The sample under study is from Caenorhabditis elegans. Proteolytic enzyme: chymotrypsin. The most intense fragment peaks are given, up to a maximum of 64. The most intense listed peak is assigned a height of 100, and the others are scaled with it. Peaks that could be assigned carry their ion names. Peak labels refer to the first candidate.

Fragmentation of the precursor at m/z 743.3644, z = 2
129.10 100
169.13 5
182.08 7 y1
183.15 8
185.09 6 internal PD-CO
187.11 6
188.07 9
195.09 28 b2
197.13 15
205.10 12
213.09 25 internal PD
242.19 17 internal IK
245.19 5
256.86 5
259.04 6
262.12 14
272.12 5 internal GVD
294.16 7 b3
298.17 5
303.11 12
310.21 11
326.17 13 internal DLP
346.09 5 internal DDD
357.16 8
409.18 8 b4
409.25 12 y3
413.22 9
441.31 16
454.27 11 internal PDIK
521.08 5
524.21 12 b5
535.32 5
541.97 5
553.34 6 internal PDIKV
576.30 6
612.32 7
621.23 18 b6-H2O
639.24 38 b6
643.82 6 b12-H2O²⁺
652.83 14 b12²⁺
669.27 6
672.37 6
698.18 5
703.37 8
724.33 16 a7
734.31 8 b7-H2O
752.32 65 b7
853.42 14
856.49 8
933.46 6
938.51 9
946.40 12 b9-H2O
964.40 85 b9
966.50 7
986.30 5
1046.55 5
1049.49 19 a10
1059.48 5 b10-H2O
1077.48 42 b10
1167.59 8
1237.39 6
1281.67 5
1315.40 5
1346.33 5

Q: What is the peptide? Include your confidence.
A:
1) HGVDDDLPDIKVY | very high, 99%

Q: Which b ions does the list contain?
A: b2, b3, b4, b5, b6, b7, b9, b10 and b12.

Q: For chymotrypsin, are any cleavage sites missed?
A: No.

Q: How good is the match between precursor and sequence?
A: Expected m/z 743.3646; deviation -0.3 ppm.